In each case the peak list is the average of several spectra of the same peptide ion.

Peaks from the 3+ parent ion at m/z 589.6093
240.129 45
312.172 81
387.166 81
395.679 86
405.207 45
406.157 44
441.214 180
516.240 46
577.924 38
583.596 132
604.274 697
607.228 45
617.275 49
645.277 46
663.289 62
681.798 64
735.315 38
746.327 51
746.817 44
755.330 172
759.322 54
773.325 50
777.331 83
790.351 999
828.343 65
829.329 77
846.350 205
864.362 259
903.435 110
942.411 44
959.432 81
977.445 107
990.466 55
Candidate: EKFEENSIWYEHR (confidence 0.99)
Chemical formula: C80H111N21O25
Calculated mass: 1765.8060 Da
Explained intensity: 93%
Cleavages seen: 10 of 12
Stretches of unproven order: E1-K2, H12-R13
Matched peaks:
- 790.351: y5
- 604.274: y4
- 864.362: b7
- 846.350: b7-H2O
- 441.214: y3
- 755.330: y11^2
- 583.596: p-H2O^3
- 903.435: y6
- 977.445: b8
- 395.679: y5^2
- 777.331: b6
- 959.432: b8-H2O
- 387.166: y5-NH3^2
- 312.172: y2
- 681.798: y10^2
- 663.289: b5
- 990.466: y7
- 759.322: b6-H2O
- 746.327: y11-H2O^2
- 773.325: y5-NH3
- 617.275: y9^2
- 516.240: b4-H2O
- 645.277: b5-H2O
- 405.207: b3
- 240.129: b2-H2O
- 746.817: y11-NH3^2
- 406.157: int(FEE)

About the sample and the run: Organism of origin: Zea mays. For these spectra the fragmentation method was CID.